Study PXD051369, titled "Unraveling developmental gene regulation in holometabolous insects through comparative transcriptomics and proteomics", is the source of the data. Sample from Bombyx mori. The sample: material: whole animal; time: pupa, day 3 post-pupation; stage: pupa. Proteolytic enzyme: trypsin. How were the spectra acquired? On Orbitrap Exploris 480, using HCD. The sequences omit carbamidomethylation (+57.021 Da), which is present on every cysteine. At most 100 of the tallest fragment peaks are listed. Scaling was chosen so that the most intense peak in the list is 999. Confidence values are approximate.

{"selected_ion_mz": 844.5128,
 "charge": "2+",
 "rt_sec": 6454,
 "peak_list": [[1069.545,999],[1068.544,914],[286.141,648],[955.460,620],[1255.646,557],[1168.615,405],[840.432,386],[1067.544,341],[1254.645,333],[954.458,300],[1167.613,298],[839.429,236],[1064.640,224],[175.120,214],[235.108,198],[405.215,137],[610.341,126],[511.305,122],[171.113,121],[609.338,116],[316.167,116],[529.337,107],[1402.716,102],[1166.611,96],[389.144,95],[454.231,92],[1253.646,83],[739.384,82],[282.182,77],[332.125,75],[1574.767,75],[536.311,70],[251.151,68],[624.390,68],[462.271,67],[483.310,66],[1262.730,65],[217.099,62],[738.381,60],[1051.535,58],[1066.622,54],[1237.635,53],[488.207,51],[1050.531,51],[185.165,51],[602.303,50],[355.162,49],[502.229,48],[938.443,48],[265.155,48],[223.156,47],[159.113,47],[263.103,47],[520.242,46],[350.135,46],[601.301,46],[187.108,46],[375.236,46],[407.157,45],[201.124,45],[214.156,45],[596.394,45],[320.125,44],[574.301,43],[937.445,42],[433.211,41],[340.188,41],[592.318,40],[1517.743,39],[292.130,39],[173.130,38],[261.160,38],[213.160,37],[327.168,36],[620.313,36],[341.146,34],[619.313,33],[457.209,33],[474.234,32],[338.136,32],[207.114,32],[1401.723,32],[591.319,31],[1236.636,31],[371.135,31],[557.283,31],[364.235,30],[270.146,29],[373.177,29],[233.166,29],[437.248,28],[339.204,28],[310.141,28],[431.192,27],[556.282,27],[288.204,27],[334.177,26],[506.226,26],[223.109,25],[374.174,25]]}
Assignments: a2 = 233.166, b2 = 261.160, a4 = 483.310, b4 = 511.305, y5 = 529.337, a5 = 596.394, b5 = 624.390, y10 = 1064.640
Peptide candidates:
1. IFLHLPPEIVPATLK: 85%
2. none of these: 15%
Formula: C83H134N18O19; Monoisotopic mass: 1687.0073 Da; Precursor mass error: +2.2 ppm; Bonds covered: 4 of 14; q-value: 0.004; From protein: Ribosomal protein S10 (RpS10, Q5UAN4); Taxon: Bombyx mori
Likely co-fragmented peptide: LGDFSVIDTEFSSIR, charge 2, m/z 843.42; its peaks: b2 = 171.113, y1 = 175.120, b3 = 286.141, y2 = 288.204, y3 = 375.236, b4 = 433.211, y4 = 462.271, b5 = 520.242, y5 = 609.338, b6 = 619.313, y6 = 738.381, y7 = 839.429, y8 = 954.458, y9 = 1067.544, y10 = 1166.611, y11 = 1253.646